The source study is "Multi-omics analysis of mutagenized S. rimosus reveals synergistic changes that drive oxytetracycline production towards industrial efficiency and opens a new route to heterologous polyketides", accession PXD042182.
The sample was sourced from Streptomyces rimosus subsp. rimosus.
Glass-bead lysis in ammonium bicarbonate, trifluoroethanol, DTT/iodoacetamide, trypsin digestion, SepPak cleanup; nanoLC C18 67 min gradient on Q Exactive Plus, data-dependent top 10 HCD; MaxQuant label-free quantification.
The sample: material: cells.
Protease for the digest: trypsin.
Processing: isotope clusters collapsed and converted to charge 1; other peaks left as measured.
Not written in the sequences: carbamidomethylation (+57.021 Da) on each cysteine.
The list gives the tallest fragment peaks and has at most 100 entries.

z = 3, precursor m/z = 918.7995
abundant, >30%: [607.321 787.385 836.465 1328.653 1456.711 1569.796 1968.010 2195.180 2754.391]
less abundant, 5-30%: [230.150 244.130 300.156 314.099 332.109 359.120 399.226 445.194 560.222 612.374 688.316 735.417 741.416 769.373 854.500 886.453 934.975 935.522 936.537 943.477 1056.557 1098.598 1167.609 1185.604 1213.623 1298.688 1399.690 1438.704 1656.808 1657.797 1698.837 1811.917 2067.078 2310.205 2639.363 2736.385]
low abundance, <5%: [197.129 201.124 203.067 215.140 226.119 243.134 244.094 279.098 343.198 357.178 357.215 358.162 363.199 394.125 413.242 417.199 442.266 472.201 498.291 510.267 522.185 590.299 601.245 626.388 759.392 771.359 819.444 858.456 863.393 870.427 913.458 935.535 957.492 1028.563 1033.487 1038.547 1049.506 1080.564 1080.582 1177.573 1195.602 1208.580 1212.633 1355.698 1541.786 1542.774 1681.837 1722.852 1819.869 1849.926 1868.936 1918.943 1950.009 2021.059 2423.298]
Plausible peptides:
1. DSEIDKVVGLEIGADDYVTKPFSTR 0.99
Elemental formula: C121H192N30O43
Explained intensity: 88%
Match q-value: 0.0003
From protein: Sensory transduction protein RegX3 (regX1, A0ABY3Z1A2)
Protein positions: 82-106
Measured neutral mass: 2753.377 Da
Labelled peaks: 201.124 [internal VT], 203.067 [b2], 215.140 [internal EI-28], 230.150 [internal TK], 243.134 [internal EI], 244.094 [internal GAD], 244.130 [internal DK], 279.098 [internal DY], 300.156 [internal GLE], 314.099 [b3-18], 332.109 [b3], 343.198 [internal DKV], 357.178 [internal IGAD], 357.215 [internal IDK], 358.162 [internal EID], 359.120 [internal GADD], 363.199 [y3], 394.125 [internal DDY], 399.226 [internal VGLE], 413.242 [internal GLEI], 417.199 [a4], 442.266 [internal DKVV], 445.194 [b4], 510.267 [y4], 560.222 [b5], 590.299 [y5-17], 607.321 [y5], 688.316 [b6], 735.417 [y6], 759.392 [a7], 769.373 [b7-18], 787.385 [b7], 819.444 [y7-17], 836.465 [y7], 858.456 [a8], 886.453 [b8], 934.975 [y17(2+)], 935.535 [y8], 943.477 [b9], 1028.563 [a10], 1038.547 [b10-18], 1056.557 [b10], 1080.582 [y9-18], 1098.598 [y9], 1185.604 [b11], 1213.623 [y10], 1298.688 [b12], 1328.653 [y11], 1355.698 [b13], 1399.690 [y12], 1438.704 [y13-18], 1456.711 [y13], 1541.786 [b15], 1569.796 [y14], 1656.808 [b16], 1657.797 [b16+i], 1698.837 [y15], 1811.917 [y16], 1819.869 [b17], 1868.936 [y17], 1918.943 [b18], 1950.009 [y18-18], 1968.010 [y18], 2067.078 [y19], 2195.180 [y20], 2310.205 [y21], 2423.298 [y22], 2639.363 [y24], 2754.391 [parent]